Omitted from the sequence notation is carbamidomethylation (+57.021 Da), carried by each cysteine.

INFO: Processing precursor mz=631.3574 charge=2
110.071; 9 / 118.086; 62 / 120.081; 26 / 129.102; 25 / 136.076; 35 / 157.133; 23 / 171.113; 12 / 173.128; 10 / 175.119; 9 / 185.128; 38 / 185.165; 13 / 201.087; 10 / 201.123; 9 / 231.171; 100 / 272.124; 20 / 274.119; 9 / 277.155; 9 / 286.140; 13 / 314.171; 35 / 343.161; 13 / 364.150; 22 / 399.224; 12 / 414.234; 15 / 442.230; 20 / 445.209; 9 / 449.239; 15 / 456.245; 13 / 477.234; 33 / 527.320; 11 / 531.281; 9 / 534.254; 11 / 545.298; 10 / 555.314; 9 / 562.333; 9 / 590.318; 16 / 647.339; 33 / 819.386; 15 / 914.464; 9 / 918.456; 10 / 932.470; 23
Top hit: LAEYLGLDGVIV
Posterior probability: 0.99
Modifications: none | Chemical formula: C59H96N12O18 | Error: +2.9 ppm | Intensity explained: 68% | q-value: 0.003 | Neutral mass: 1260.700 Da | Cleavage: one end was not made by the enzyme | Stretches of unproven order: L1-A2, L7-G9
Fragment ions: y1 at 118.086; immonium Y at 136.076; a2 at 157.133; int LG at 171.113; b2 at 185.128; int AE at 201.087; y2 at 231.171; int DGV at 272.124; int YL at 277.155; int GLD at 286.140; b3 at 314.171; int GLDG at 343.161; int AEY at 364.150; int LGLD at 399.224; a4 at 449.239; b4 at 477.234; b5 at 590.318; b6 at 647.339; b9-H2O at 914.464; b9 at 932.470

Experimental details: Protein digestion was performed with trypsin. Fragmentation was carried out by HCD, with Orbitrap Exploris 480 as the instrument.